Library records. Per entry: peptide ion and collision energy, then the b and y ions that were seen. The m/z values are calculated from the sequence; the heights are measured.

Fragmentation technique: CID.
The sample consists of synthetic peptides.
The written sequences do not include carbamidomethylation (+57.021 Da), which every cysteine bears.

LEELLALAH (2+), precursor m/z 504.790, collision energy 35
(156.077 30) [y1+]
(227.114 80) [y2+]
(243.134 440) [b2+]
(340.198 190) [y3+]
(372.177 190) [b3+]
(383.727 10) [y7++]
(411.235 500) [y4+]
(448.248 20) [y8++]
(485.261 280) [b4+]
(524.319 380) [y5+]
(598.345 250) [b5+]
(637.403 290) [y6+]
(669.382 130) [b6+]
(766.446 999) [y7+]
(782.466 60) [b7+]
(853.503 30) [b8+]
(895.488 50) [y8+]

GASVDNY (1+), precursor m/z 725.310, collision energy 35
(296.124 151) [y2+]
(315.166 166) [b4+]
(411.151 303) [y3+]
(430.193 545) [b5+]
(510.219 318) [y4+]
(544.236 999) [b6+]
(597.251 590) [y5+]
(668.289 15) [y6+]

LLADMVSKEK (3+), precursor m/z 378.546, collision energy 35
(227.175 160) [b2+]
(361.199 70) [y6++]
(413.239 10) [b4+]
(418.713 30) [y7++]
(429.741 10) [b8++]
(454.231 999) [y8++]
(491.282 30) [y4+]
(510.773 180) [y9++]
(544.280 10) [b5+]

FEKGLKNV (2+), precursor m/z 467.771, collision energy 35
(232.129 90) [y2+]
(265.668 10) [y5++]
(277.118 100) [b2+]
(288.163 20) [b5++]
(329.716 90) [y6++]
(352.211 110) [b6++]
(360.224 90) [y3+]
(394.237 50) [y7++]
(405.213 80) [b3+]
(409.232 999) [b7++]
(462.235 20) [b4+]
(530.330 150) [y5+]
(575.319 130) [b5+]
(658.425 310) [y6+]
(703.414 250) [b6+]
(787.467 50) [y7+]
(817.457 90) [b7+]